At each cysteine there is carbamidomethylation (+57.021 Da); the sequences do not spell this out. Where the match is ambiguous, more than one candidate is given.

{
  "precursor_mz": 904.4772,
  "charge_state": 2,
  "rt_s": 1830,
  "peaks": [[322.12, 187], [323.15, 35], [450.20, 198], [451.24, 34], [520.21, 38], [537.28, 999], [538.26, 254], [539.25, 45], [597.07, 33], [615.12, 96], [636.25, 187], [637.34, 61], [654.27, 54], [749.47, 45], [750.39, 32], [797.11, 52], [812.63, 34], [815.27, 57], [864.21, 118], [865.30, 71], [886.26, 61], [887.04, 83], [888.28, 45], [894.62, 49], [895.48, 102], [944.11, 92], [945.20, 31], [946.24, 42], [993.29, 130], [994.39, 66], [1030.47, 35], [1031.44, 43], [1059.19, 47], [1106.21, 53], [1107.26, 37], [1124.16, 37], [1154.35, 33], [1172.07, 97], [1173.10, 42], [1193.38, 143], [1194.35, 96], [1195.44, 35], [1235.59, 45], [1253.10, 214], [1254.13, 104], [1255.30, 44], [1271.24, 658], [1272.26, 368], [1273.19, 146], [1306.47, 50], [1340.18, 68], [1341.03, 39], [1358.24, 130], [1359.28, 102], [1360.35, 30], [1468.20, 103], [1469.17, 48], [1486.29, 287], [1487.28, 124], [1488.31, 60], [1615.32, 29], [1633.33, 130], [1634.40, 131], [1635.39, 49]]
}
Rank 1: ALSTEISLEDLVSQFR [50%]; alternatively AISTEISLEDLVSQFR [50%]
Precursor neutral mass: 1806.940 Da
Interpreted peaks (top candidate): 537.28 is y4; 1271.24 is b12; 1272.26 is b12 M+1; 538.26 is y4 M+1; 450.20 is y3; 636.25 is y5; 322.12 is y2; 1193.38 is y10; 993.29 is y8; 864.21 is y7; 895.48 is parent-H2O^2; 615.12 is b6; 1194.35 is y10 M+1; 944.11 is b9; 865.30 is y7 M+1; 994.39 is y8 M+1; 637.34 is y5 M+1; 815.27 is b8; 1106.21 is y9; 797.11 is b8-H2O; 1306.47 is y11; 1059.19 is b10; 749.47 is y6; 1107.26 is y9 M+1; 451.24 is y3 M+1; 1154.35 is b11-H2O; 945.20 is b9 M+1

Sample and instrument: Peptides were generated by digestion with trypsin. Source instrument: LTQ Orbitrap. Fragment masses are of low resolution, good to about 0.5 m/z.